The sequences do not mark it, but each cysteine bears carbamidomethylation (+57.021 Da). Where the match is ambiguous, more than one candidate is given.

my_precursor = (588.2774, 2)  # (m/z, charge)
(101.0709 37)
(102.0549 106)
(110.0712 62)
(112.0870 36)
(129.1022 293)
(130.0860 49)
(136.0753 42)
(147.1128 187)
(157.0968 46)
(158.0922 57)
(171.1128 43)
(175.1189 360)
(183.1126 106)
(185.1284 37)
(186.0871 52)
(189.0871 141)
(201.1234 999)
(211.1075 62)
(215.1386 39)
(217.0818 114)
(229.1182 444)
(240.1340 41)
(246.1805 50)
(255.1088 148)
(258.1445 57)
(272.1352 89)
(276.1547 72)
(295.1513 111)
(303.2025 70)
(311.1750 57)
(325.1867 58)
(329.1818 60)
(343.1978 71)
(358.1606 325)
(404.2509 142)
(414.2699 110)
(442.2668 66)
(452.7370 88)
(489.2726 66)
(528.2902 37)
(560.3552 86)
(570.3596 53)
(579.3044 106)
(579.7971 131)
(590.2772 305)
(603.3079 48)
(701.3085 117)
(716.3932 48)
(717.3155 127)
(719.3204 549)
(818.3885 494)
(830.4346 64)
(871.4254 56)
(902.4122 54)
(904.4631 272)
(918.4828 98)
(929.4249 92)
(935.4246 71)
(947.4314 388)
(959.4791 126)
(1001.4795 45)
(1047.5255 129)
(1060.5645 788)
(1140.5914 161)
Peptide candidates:
1. DLEVEGQEEK (0.99)
Molecular formula: C48H78N12O22
Mass error: +4.2 ppm
Matched intensity: 50%
Stretches of unproven order: D1-L2, G6-E8
Interpreted peaks: imm Q at 101.0709; imm E at 102.0549; y1-H2O+ at 129.1022; y1-NH3+ at 130.0860; y1+ at 147.1128; GQ-CO internal at 158.0922; GQ internal at 186.0871; a2+ at 201.1234; b2-H2O+ at 211.1075; b2+ at 229.1182; y2-H2O+ at 258.1445; y2+ at 276.1547; b3+ at 358.1606; y5+ at 590.2772; y6-H2O+ at 701.3085; y6+ at 719.3204; y7+ at 818.3885; y8-H2O+ at 929.4249; y8+ at 947.4314

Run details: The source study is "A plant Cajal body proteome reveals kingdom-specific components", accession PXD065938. The biological material was derived from Nicotiana benthamiana. The sample: material: leaf nuclear fractions and isolated Cajal bodies; extract: fluorescence-activated sorted nuclei and particles, crosslink reversed; method: label-free, Orbitrap Exploris 480, top20 HCD; pooled peak list. The peptides come from proteins digested with trypsin. The peak lists were processed by MaxQuant, which moves fragments of known charge to their 1+ m/z.